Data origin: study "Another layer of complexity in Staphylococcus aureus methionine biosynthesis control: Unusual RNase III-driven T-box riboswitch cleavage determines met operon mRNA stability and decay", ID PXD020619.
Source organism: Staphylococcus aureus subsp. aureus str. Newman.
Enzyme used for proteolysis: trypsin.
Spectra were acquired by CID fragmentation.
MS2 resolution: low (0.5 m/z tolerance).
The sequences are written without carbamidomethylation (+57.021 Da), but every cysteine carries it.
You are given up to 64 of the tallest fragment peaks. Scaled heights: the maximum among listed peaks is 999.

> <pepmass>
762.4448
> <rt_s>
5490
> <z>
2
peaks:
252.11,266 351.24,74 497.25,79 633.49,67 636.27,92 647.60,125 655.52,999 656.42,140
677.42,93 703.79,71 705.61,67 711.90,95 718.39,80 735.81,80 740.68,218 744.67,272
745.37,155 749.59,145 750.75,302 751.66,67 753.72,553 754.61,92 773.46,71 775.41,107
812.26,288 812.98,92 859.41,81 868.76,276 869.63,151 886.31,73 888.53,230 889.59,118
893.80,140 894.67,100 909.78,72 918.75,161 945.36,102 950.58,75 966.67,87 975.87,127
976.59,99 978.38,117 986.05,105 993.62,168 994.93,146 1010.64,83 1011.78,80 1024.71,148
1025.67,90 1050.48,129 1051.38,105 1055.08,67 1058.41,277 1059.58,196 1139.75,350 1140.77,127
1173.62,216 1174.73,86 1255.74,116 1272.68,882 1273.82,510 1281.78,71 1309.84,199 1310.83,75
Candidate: TIGIDK[Label:13C(6)15N(2)]INFYVPK[Label:13C(6)15N(2)] - about even, 50%; alternatively TLGIDK[Label:13C(6)15N(2)]INFYVPK[Label:13C(6)15N(2)] - about even, 50%
Leucine and isoleucine cannot be told apart here.
Measured neutral mass: 1522.875 Da
Fragment ions for the first candidate: {"y2": 252.11, "y3": 351.24, "y4-17": 497.25, "b6": 636.27, "y11^2": 655.52, "y12^2": 711.90, "b7": 749.59, "p-18^2": 753.72, "y6": 775.41, "y7": 888.53, "y7 iso1": 889.59, "b9-17": 993.62, "b9": 1010.64, "y8": 1024.71, "y8 iso1": 1025.67, "y9": 1139.75, "y9 iso1": 1140.77, "b10": 1173.62, "b10 iso1": 1174.73, "b11-17": 1255.74, "b11": 1272.68, "b11 iso1": 1273.82, "y11": 1309.84, "y11 iso1": 1310.83}